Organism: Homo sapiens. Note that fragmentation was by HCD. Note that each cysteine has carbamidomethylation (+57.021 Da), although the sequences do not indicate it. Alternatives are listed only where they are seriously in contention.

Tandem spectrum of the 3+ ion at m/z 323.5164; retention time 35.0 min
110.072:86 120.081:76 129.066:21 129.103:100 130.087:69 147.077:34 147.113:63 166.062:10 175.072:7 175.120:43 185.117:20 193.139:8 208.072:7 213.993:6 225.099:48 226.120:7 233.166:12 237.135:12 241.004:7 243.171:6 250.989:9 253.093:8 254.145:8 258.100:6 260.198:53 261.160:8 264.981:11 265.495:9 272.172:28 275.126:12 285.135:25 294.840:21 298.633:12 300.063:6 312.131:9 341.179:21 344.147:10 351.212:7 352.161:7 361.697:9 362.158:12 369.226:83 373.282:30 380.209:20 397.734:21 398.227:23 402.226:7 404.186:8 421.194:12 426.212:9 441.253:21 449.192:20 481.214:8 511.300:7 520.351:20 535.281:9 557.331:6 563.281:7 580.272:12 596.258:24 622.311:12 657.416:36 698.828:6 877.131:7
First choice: SSHHFLLK, probability 99%
Mods: none; Monoisotopic mass: 967.5240 Da; Mass error: +3.5 ppm; From protein: Leucine-rich repeat and fibronectin type-III domain-containing protein 4 (LRFN4, Q6PJG9); Protein positions: 455-462; Taxon: Homo sapiens; Residues whose order the peaks leave open: none
Marked peaks:
110.072	imm H
120.081	imm F
129.103	y1-H2O
130.087	y1-NH3
147.077	a2
147.113	y1
175.072	b2
225.099	b4²⁺
233.166	int FL-CO
243.171	y2-NH3
260.198	y2
261.160	int FL
265.495	y6³⁺
275.126	int HH
285.135	int HF
298.633	b5²⁺
312.131	b3
344.147	int SHH-H2O
362.158	int SHH
373.282	y3
397.734	y6²⁺
421.194	a4
441.253	y7²⁺
449.192	b4
511.300	int HFLL
520.351	y4
535.281	int HHFL
596.258	b5
657.416	y5